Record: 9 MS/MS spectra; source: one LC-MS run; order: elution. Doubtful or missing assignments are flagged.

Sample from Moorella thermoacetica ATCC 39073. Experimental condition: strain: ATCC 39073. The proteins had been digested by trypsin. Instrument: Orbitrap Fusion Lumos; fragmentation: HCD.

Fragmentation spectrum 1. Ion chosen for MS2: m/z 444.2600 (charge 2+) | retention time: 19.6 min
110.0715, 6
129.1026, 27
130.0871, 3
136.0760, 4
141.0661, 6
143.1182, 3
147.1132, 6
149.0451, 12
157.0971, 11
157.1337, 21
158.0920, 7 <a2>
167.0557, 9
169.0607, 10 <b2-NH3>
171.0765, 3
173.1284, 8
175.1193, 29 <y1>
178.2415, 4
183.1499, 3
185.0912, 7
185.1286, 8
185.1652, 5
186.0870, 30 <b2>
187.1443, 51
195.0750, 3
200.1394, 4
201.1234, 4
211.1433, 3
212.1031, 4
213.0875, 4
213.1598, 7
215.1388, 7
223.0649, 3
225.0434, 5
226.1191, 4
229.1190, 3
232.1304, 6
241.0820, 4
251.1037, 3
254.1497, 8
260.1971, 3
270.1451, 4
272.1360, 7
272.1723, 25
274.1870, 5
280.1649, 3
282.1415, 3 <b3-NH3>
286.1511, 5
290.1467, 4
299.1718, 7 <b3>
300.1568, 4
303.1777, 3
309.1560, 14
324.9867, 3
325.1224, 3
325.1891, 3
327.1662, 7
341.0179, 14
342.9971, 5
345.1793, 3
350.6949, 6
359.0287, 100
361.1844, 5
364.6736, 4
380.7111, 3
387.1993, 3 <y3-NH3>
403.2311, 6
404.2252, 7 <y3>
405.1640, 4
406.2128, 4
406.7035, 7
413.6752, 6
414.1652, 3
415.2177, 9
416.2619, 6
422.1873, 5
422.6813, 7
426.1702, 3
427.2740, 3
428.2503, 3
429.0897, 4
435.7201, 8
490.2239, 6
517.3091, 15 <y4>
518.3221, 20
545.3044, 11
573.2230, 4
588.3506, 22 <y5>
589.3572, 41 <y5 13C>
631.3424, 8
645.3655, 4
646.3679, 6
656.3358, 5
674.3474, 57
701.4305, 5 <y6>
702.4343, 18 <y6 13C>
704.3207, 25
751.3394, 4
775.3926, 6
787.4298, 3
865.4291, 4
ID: ANIAIQTR picked at isotope +1 (likely, 75%)

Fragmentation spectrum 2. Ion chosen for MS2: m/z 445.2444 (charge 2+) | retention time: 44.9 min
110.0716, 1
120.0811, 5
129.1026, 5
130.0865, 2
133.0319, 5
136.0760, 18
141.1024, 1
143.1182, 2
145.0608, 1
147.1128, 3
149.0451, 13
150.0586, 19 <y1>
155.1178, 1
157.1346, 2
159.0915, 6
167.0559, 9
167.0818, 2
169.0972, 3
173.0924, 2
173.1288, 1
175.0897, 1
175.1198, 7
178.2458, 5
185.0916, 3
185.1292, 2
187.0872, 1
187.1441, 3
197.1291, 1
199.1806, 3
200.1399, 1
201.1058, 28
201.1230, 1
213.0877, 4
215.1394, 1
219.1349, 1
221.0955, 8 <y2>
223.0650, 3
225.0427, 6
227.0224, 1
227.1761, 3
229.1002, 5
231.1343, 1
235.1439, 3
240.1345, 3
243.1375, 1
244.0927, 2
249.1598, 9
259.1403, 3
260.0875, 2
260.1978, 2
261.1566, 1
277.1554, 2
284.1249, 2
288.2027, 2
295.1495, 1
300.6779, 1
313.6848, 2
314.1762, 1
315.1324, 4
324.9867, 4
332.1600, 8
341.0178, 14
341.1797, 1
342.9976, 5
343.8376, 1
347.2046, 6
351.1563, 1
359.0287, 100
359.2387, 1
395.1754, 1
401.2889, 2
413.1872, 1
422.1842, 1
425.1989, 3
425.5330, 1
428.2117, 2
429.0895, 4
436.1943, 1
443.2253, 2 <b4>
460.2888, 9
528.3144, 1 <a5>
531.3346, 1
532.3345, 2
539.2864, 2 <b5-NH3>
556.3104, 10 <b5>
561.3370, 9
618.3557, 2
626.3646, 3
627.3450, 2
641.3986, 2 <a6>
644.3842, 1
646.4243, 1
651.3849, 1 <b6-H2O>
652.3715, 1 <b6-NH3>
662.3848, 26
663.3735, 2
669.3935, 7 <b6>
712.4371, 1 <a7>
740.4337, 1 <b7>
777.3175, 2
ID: KNEALLAM (possible, 50%)

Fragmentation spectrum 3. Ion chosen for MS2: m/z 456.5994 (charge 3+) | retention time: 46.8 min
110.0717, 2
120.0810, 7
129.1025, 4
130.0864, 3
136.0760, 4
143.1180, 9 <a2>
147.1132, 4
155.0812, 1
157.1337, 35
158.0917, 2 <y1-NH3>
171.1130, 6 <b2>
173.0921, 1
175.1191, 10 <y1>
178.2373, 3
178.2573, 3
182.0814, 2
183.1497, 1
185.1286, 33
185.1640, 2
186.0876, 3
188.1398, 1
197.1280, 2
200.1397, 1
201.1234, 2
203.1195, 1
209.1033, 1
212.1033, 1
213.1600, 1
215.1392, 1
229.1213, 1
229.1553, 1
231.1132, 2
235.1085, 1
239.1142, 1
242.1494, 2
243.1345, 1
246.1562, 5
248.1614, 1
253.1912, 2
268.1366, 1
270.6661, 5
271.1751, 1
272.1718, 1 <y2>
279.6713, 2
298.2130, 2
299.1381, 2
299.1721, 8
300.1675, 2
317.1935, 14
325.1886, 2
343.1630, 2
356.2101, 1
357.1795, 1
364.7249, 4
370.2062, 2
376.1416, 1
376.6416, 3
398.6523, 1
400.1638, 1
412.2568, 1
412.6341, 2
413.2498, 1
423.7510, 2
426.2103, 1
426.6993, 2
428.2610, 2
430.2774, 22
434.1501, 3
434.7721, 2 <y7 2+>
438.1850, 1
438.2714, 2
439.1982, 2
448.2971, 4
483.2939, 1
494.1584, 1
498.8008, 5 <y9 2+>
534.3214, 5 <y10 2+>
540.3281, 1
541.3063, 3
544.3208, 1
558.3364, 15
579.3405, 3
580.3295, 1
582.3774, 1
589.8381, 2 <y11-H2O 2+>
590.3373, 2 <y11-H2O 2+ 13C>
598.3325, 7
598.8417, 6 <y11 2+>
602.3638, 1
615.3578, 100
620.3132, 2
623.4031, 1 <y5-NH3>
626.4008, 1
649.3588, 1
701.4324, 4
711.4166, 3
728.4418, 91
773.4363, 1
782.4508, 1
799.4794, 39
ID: GLEAGAEVVLRPR picked at isotope +1 (likely, 75%)

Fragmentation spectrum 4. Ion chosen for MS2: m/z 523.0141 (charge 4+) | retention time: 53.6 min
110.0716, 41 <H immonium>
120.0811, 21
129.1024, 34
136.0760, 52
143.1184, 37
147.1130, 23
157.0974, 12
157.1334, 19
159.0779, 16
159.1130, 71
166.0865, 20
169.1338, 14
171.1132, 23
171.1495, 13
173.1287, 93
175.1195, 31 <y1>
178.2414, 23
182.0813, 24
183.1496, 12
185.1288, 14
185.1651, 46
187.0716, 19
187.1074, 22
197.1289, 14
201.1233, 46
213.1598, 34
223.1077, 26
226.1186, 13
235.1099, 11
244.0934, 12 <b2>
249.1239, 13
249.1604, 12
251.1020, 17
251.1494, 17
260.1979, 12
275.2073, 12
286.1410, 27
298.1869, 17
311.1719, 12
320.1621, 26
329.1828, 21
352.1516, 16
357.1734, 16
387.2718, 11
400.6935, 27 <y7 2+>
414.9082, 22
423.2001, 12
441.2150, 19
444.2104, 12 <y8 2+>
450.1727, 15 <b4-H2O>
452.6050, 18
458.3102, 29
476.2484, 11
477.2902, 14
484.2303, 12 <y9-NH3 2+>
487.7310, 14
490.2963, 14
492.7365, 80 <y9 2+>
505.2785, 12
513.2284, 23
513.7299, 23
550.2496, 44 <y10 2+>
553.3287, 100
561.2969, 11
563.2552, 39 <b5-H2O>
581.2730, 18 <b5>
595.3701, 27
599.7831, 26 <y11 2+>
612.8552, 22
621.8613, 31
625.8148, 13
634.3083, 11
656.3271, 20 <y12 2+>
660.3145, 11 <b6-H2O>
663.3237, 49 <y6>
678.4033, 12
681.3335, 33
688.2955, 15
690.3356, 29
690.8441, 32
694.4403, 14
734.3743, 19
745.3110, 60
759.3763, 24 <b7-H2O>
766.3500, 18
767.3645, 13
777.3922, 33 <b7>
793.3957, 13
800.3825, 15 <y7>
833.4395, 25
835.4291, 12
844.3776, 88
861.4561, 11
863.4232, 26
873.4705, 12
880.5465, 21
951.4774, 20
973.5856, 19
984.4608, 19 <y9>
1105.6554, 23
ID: ENSHLPVIVDPSHGTGSWR picked at isotope +1 (confident, 99%)

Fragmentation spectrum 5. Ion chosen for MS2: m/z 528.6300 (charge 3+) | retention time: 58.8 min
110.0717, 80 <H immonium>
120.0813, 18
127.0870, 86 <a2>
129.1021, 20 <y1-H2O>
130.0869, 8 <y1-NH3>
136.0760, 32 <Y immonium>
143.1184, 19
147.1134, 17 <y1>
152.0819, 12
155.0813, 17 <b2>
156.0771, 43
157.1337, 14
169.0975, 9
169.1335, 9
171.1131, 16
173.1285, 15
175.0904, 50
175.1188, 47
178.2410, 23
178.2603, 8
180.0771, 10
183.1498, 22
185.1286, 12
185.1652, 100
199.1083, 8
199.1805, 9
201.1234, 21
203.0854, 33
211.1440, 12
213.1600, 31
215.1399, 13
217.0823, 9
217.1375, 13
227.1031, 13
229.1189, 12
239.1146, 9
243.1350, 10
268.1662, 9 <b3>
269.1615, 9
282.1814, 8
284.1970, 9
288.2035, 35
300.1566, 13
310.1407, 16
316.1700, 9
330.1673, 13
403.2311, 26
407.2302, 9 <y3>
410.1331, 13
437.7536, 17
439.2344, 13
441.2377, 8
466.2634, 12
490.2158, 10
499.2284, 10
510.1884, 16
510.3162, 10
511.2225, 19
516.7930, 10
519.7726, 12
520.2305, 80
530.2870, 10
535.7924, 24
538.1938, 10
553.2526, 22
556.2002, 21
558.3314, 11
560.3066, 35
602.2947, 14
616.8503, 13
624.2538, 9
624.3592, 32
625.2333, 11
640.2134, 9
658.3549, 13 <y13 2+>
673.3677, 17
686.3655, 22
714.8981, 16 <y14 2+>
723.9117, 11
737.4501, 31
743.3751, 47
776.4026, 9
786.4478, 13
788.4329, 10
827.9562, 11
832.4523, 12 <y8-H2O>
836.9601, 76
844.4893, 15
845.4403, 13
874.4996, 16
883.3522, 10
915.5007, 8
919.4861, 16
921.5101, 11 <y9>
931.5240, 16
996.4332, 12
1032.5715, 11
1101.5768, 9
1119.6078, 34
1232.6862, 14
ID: GPLSGIHAGLSVSPYK picked at isotope +1 (unlikely, 30%)

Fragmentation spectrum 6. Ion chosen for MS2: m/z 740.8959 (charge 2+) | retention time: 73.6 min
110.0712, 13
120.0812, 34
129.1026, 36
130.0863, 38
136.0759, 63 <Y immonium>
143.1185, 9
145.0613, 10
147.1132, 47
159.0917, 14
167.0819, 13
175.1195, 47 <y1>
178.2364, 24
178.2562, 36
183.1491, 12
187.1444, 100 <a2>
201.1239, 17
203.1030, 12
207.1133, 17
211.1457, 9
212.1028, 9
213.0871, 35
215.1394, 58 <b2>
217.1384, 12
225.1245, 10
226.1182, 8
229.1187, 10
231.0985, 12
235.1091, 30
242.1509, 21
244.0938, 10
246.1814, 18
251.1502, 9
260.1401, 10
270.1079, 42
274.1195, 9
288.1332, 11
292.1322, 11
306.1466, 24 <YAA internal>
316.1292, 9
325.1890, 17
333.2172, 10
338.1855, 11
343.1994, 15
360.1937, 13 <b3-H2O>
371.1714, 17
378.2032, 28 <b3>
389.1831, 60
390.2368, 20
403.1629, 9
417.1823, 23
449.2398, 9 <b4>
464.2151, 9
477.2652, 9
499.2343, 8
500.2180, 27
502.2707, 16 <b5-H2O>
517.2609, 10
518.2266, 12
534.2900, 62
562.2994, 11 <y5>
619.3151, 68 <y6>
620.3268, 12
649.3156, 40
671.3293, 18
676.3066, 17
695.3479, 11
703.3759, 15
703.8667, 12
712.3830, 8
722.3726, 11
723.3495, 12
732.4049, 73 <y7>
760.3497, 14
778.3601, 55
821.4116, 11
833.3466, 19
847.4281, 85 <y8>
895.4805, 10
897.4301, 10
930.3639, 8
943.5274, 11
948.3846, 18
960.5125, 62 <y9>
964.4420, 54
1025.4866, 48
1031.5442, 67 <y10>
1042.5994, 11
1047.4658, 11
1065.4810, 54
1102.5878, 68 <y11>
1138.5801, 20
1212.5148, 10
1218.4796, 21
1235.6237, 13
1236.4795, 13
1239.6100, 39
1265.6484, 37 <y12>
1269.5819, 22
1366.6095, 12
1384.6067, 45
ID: TLYAALDIGSNSVR picked at isotope +1 (confident, 99%)

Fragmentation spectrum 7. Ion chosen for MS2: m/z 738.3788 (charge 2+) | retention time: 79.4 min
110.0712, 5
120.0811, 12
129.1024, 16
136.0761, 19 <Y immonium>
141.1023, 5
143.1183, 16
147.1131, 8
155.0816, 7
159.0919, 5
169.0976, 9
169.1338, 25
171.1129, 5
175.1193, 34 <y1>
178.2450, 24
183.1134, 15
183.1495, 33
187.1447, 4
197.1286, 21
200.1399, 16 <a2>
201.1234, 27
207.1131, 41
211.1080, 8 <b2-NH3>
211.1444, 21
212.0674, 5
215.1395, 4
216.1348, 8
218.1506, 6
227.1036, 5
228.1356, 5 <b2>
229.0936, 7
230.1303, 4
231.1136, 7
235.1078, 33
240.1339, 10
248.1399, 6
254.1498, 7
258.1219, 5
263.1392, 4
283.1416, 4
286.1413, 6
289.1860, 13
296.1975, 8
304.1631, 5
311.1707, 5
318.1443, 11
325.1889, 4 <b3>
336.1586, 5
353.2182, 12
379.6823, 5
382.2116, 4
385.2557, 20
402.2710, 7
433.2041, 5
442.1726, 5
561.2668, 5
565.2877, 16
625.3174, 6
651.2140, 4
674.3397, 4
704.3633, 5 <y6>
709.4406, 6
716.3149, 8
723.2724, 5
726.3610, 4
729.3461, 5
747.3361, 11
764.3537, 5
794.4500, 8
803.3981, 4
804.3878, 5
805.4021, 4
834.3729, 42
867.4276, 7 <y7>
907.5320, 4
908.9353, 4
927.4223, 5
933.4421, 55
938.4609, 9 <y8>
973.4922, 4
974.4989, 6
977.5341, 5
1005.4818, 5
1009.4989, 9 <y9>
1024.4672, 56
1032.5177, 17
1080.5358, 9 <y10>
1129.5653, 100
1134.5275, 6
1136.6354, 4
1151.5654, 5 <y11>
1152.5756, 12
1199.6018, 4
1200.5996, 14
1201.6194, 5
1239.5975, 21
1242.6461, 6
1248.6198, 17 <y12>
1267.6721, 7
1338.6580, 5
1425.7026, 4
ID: NLPAAAAYLEEASR (probable, 90%)

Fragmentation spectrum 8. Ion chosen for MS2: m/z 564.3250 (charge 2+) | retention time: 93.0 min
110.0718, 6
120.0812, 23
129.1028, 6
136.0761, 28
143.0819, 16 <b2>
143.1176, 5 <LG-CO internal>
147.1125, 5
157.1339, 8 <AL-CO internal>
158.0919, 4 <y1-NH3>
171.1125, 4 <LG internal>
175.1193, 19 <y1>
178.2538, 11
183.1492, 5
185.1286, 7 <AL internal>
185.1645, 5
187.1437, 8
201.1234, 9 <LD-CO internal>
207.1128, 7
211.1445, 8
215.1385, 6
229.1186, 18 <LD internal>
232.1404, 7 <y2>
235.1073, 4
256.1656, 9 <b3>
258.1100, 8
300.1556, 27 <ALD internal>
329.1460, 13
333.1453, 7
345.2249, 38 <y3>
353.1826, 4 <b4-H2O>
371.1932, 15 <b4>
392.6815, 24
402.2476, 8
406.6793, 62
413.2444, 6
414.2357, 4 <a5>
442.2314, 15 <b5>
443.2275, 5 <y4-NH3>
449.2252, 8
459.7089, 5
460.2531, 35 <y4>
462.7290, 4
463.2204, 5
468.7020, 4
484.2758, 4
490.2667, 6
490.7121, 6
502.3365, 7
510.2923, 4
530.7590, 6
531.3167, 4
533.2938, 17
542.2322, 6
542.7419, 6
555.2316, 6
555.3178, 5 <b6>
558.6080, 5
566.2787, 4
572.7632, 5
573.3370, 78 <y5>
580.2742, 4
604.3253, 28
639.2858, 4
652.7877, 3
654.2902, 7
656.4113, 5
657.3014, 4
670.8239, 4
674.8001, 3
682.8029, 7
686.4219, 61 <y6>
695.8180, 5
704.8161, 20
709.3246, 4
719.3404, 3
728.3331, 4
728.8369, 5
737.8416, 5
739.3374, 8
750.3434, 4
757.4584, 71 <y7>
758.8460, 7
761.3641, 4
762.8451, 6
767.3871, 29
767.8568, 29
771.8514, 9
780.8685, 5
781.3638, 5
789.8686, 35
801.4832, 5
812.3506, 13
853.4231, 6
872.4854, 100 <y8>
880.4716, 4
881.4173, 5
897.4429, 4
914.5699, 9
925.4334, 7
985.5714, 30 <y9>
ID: AALDALIDLGR (confident, 99%)

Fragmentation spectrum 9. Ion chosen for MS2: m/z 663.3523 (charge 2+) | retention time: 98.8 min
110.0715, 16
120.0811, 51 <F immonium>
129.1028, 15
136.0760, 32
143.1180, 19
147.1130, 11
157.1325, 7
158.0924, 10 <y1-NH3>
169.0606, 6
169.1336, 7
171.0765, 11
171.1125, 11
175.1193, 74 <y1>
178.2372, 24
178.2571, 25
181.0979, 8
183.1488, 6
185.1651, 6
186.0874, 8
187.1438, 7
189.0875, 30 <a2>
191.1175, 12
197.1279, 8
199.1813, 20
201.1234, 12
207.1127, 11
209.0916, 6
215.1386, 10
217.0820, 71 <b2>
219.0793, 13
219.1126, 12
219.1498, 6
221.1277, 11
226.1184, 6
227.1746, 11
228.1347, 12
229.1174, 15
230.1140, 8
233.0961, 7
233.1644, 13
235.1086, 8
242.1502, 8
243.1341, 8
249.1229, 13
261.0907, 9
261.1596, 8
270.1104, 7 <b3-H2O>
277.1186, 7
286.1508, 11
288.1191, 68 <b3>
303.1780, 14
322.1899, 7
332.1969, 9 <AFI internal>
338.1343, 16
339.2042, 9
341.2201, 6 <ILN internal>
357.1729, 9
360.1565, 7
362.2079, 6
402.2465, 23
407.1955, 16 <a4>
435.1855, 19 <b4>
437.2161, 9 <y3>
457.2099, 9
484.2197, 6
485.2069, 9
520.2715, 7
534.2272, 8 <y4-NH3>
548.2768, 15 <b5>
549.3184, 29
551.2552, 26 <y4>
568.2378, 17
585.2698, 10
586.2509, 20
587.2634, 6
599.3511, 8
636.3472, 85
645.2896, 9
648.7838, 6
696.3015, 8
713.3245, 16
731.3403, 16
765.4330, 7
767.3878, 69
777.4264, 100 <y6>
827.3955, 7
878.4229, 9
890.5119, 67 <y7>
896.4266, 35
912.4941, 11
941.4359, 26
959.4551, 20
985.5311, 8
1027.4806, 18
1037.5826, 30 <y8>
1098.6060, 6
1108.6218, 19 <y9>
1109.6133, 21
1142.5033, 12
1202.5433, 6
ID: SEAFIILNFDR picked at isotope +1 (confident, 99%)